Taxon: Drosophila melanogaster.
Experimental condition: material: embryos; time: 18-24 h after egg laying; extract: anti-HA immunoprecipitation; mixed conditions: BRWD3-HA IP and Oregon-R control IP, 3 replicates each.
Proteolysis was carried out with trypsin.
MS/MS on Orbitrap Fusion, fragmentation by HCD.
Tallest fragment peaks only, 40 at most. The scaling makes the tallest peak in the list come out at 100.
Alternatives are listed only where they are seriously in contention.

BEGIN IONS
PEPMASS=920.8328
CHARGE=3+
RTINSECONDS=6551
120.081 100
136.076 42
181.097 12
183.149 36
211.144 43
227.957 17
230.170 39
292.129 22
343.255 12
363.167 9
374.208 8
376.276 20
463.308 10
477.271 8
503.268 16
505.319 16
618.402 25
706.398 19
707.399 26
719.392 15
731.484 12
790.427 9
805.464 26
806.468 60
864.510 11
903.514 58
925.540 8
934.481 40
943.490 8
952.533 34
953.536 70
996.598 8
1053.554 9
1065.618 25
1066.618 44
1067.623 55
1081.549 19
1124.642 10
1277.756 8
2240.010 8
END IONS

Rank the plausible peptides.
[TMT6plex]-INFDASGFISGANIETYLLEK[TMT6plex]
Probability correct: 99%
Close rivals: none

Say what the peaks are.
m/z 120.081: Imm-F
m/z 136.076: Imm-Y
m/z 230.170: intact tag
m/z 292.129: int(SGF)
m/z 343.255: b1+
m/z 363.167: int(ASGF)
m/z 376.276: y1+
m/z 505.319: y2+
m/z 618.402: y3+
m/z 719.392: b4+
m/z 731.484: y4+
m/z 790.427: b5+
m/z 934.481: b7+
m/z 1053.554: a8+
m/z 1081.549: b8+
m/z 1124.642: y7+

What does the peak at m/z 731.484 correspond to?
At m/z 731.484: y4+, corresponding to the last 4 residues (LLEK), charge 1+.

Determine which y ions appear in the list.
y1, y2, y3, y4 and y7.

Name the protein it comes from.
Myosin heavy chain, non-muscle (zip, Q99323), residues 340 to 360 (other genes whose proteins hold it: 2).